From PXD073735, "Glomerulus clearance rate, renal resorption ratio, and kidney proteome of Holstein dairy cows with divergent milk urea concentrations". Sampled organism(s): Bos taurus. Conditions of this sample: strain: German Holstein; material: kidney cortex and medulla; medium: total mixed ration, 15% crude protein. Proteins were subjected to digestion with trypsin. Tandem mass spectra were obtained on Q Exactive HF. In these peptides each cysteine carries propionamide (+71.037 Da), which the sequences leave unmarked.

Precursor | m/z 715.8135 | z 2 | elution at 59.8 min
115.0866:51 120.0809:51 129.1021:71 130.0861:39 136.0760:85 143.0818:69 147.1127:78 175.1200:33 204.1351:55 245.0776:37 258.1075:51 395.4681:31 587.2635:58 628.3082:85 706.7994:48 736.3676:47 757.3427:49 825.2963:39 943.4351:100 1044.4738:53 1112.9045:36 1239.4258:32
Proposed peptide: AADETWEPFASGK and a sodium ion in place of a proton (+21.982 Da), position not fixed by the fragments
How sure: 0.90
From protein: Transthyretin (TTR, O46375)
Organism: Bos taurus
Measured neutral mass: 1429.612 Da
Explained peaks:
- y1, 147.1127
- y2, 204.1351
- y7, 757.3427
- y8, 943.4351
- y9, 1044.4738
- y10++, 587.2635
- b2, 143.0818
- b3, 258.1075
- b7, 825.2963
- y1-H2O, 129.1021
- y1-NH3, 130.0861
- a2, 115.0866
- precursor-H2O++, 706.7994
- int DE, 245.0776
- imm(F), 120.0809